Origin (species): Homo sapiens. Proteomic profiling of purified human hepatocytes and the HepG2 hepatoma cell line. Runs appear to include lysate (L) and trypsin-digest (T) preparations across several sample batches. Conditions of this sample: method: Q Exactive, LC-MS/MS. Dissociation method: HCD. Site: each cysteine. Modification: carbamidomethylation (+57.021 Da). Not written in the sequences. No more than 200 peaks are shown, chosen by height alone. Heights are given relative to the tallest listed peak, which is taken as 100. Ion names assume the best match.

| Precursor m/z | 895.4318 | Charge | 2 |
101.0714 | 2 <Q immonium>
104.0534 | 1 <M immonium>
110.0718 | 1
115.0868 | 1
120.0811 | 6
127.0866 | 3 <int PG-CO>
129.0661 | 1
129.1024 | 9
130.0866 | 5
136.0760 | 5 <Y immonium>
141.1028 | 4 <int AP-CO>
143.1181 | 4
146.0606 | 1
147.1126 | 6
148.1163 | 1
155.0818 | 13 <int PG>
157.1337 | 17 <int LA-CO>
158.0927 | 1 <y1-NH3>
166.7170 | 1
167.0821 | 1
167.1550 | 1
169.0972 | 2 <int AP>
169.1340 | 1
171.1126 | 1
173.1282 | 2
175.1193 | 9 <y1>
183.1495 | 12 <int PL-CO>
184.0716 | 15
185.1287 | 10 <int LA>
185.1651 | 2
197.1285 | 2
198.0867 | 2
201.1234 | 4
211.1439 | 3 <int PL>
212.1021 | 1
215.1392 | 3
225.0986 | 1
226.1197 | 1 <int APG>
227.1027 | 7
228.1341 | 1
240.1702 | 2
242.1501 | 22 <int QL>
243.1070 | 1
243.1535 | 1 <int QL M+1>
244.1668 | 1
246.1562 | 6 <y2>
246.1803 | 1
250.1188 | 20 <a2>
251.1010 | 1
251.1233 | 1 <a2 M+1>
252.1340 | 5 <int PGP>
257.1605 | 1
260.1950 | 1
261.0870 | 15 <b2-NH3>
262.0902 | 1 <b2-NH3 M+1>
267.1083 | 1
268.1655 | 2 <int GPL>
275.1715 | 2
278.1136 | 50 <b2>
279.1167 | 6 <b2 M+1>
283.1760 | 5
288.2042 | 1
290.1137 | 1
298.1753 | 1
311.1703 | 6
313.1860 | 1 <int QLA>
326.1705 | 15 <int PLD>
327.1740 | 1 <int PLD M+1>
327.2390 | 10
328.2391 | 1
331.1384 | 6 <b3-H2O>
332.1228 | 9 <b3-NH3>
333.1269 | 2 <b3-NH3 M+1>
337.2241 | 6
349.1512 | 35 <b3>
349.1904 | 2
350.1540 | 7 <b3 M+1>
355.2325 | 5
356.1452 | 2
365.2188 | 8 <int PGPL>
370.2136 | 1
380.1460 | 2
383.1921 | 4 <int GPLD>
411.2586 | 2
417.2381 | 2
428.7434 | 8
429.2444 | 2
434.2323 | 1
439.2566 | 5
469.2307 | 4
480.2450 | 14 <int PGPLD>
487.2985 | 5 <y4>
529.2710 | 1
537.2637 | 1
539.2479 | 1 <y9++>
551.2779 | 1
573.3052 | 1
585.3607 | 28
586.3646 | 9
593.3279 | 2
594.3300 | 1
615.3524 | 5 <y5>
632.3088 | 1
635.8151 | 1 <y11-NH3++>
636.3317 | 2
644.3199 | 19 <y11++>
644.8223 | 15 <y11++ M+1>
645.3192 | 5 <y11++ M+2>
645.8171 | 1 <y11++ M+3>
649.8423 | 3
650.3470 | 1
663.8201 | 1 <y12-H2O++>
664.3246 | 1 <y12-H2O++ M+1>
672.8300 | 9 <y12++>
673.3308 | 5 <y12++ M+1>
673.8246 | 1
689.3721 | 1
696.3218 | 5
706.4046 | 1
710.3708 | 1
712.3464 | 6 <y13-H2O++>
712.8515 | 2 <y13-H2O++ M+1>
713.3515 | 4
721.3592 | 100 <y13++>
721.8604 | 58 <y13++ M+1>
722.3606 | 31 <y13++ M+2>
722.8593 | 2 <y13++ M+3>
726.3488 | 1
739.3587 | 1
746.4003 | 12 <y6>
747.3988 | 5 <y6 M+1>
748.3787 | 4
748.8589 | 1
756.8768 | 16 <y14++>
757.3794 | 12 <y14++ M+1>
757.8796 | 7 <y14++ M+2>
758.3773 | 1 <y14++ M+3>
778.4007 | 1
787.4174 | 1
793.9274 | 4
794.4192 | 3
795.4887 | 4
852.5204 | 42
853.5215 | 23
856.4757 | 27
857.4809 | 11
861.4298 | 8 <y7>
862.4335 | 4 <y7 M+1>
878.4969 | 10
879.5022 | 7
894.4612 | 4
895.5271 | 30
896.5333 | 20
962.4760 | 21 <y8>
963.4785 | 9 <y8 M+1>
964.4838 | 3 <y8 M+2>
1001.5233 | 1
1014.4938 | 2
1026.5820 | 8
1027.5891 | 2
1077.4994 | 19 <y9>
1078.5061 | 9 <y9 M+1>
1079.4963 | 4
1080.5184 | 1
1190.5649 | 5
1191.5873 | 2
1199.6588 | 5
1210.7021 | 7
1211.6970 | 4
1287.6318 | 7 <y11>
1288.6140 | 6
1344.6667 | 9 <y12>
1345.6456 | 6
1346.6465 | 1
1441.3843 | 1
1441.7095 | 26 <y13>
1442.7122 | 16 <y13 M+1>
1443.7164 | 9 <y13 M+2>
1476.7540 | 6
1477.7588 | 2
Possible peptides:
#1 NYAPGPLDTDMQQLAR, 99%
Modified residues: none | Error: +1.4 ppm | Matched intensity: 61% | Organism: Homo sapiens | Stretches of unproven order: N1-Y2, P6-L7, Q13-L14